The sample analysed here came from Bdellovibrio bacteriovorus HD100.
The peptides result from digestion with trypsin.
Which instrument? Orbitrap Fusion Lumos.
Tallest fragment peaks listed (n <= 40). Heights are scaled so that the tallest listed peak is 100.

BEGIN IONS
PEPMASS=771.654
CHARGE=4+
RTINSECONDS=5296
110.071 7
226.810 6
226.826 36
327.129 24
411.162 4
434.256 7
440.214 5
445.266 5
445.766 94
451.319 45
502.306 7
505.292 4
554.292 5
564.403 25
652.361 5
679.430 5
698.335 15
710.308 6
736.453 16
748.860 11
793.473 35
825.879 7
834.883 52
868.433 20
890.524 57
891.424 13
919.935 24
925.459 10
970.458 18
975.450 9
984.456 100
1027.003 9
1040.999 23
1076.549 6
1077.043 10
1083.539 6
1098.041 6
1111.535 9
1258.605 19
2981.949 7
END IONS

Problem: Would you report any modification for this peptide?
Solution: Yes, a TMTpro tag on the N-terminus and a TMTpro tag on K23.

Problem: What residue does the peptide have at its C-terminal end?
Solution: Lysine (K)

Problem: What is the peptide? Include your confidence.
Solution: [TMTpro]-EAFTDGWFHTGDIGEILPGGDLK[TMTpro], 99%

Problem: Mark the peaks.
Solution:
- 110.07: H immonium
- 327.13: int(PGGD)
- 411.16: int(HTGD)
- 434.26: b1
- 440.21: int(PGGDL)
- 445.77: y6^2
- 451.32: y1
- 502.31: y7^2
- 505.29: b2
- 564.40: y2
- 652.36: b3
- 679.43: y3
- 698.34: b9^2
- 736.45: y4
- 748.86: b10^2
- 793.47: y5
- 825.88: b12-18^2
- 834.88: b12^2
- 868.43: b5
- 890.52: y6
- 891.42: b13^2
- 919.94: b14^2
- 925.46: b6
- 975.45: b15-18^2
- 984.46: b15^2
- 1041.00: b16^2
- 1083.54: a7
- 1111.54: b7
- 1258.61: b8

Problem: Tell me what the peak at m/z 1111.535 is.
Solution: The identity of the m/z 1111.535 peak is b7: the first 7 residues (EAFTDGW), charge 1+.